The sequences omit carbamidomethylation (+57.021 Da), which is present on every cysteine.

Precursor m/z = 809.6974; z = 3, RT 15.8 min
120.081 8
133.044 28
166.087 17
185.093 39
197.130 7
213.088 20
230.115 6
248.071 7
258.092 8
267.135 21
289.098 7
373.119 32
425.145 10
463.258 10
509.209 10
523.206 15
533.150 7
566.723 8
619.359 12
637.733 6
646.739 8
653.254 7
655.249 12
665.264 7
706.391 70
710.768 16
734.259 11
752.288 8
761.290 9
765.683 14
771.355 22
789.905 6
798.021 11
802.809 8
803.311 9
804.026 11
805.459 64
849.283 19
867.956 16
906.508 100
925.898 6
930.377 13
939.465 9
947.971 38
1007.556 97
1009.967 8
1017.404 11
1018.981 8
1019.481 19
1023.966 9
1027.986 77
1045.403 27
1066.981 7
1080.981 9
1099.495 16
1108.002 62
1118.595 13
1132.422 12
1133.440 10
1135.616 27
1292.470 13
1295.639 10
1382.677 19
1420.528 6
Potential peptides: {"DPCCCRPVSCQTTVSRPVTF": 0.99}
Molecular formula: C98H159N31O33S4
Calculated mass: 2426.0599 Da
Cleavages seen: 17 of 19
Neutral mass: 2426.070 Da
Interpreted peaks:
immonium F: 120.081
immonium C(cam): 133.044
y1: 166.087
a2: 185.093
internal-PV: 197.130
b2: 213.088
internal-QT: 230.115
internal-SC: 248.071
internal-PC: 258.092
y2: 267.135
internal-CQ: 289.098
b3: 373.119
b6++: 425.145
y4: 463.258
b8++: 523.206
b4: 533.150
b9++: 566.723
y5: 619.359
b10-H2O++: 637.733
b10++: 646.739
y6: 706.391
b11++: 710.768
internal-PCCCR: 734.259
b12-H2O++: 752.288
b12++: 761.290
y19+++: 771.355
y14++: 789.905
b13-H2O++: 802.809
b13-H2O++ isotope: 803.311
precursor-NH3+++: 804.026
y7: 805.459
b6: 849.283
y15++: 867.956
y8: 906.508
y16-NH3++: 939.465
y16++: 947.971
y9: 1007.556
a8: 1017.404
y17-H2O++: 1018.981
y17-NH3++: 1019.481
y17++: 1027.986
b8: 1045.403
b18++: 1080.981
y18-NH3++: 1099.495
y18++: 1108.002
y10-NH3: 1118.595
y10: 1135.616
b10: 1292.470
y11: 1295.639
y12: 1382.677
b11: 1420.528

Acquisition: Protein digestion was performed with trypsin. Note that the data were acquired on Orbitrap Fusion Lumos with HCD fragmentation.